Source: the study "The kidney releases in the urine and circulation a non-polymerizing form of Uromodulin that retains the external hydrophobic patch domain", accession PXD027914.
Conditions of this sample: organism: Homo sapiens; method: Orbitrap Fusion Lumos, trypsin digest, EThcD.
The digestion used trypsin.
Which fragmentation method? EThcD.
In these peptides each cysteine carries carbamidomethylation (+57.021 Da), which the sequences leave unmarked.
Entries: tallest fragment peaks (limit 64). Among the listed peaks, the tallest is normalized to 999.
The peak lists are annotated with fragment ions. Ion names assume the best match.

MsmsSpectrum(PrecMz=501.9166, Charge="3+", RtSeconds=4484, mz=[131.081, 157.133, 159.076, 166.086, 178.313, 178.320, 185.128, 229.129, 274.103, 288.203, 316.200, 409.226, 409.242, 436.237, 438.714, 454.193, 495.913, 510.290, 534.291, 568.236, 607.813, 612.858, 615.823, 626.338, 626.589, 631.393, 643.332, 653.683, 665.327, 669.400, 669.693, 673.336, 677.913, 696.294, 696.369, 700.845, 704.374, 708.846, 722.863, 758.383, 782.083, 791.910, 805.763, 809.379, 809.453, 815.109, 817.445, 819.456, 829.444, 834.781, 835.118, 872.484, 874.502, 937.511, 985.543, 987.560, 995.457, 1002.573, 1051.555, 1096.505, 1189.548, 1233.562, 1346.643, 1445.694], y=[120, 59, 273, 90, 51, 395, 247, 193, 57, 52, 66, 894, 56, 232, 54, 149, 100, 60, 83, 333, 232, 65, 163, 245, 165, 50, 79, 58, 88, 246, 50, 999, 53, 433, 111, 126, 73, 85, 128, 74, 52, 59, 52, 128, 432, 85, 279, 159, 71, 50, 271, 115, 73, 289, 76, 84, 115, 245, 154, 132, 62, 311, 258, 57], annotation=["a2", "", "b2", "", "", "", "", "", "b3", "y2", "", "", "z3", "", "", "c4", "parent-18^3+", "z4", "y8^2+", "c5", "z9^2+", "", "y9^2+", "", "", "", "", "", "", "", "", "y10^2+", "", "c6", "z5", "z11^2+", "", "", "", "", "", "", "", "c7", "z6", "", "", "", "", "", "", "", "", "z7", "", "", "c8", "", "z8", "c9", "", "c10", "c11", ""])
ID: SADYNQLWTHLR, confident
Modifications: none | Chemical formula: C67H98N20O20 | Calculated monoisotopic mass: 1502.7266 Da | Mass error: +0.9 ppm | Neutral mass: 1502.728 Da